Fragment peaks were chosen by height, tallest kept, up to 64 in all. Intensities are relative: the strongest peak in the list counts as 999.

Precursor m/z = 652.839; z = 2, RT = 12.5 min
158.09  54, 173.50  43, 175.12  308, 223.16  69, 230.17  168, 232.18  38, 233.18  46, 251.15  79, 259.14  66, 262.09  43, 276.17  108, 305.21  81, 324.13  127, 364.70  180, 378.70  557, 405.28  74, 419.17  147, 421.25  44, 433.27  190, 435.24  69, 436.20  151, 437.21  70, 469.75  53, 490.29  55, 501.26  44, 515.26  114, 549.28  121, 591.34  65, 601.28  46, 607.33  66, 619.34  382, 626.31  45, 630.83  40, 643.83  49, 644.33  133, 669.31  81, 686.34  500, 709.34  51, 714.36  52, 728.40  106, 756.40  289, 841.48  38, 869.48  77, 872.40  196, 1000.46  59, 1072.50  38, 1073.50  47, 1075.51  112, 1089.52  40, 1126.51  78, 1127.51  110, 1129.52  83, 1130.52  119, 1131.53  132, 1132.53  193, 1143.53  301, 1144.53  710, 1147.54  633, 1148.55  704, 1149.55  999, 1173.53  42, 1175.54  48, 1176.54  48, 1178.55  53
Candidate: [+304.2071]-QGEHIC[+57.0215]TR 0.99
Theoretical neutral mass: 1303.6628 Da; Intensity explained: 43%; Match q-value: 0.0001; Protein match: Actin-binding LIM protein 2 (Ablim2, Q6KC51); Organism: Rattus norvegicus; Measured neutral mass: 1303.663 Da; Stretches of unproven order: none
Peak identities:
158.09  54 (y1-NH3), 173.50  43 (none), 175.12  308 (y1), 223.16  69 (none), 230.17  168 (none), 232.18  38 (none), 233.18  46 (none), 251.15  79 (none), 259.14  66 (y2-NH3), 262.09  43 (none), 276.17  108 (y2), 305.21  81 (cleaved tag), 324.13  127 (internal-GEH), 364.70  180 (none), 378.70  557 (b4^2), 405.28  74 (a1), 419.17  147 (y3-NH3), 421.25  44 (none), 433.27  190 (b1), 435.24  69 (b5^2), 436.20  151 (y3), 437.21  70 (internal-GEHI), 469.75  53 (none), 490.29  55 (b2), 501.26  44 (none), 515.26  114 (b6^2), 549.28  121 (y4), 591.34  65 (a3), 601.28  46 (none), 607.33  66 (none), 619.34  382 (b3), 626.31  45 (none), 630.83  40 (none), 643.83  49 (parent-H2O^2), 644.33  133 (parent-NH3^2), 669.31  81 (y5-NH3), 686.34  500 (y5), 709.34  51 (none), 714.36  52 (none), 728.40  106 (a4), 756.40  289 (b4), 841.48  38 (a5), 869.48  77 (b5), 872.40  196 (y7), 1000.46  59 (none), 1072.50  38 (none), 1073.50  47 (none), 1075.51  112 (none), 1089.52  40 (none), 1126.51  78 (none), 1127.51  110 (none), 1129.52  83 (none), 1130.52  119 (none), 1131.53  132 (none), 1132.53  193 (none), 1143.53  301 (none), 1144.53  710 (none), 1147.54  633 (none), 1148.55  704 (none), 1149.55  999 (none), 1173.53  42 (none), 1175.54  48 (none), 1176.54  48 (none), 1178.55  53 (none)

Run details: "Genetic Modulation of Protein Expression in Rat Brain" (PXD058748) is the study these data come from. This one is from Rattus norvegicus. Sample conditions: material: whole brain. Proteolysis: trypsin. Instrument: Orbitrap Fusion (fragmentation by HCD).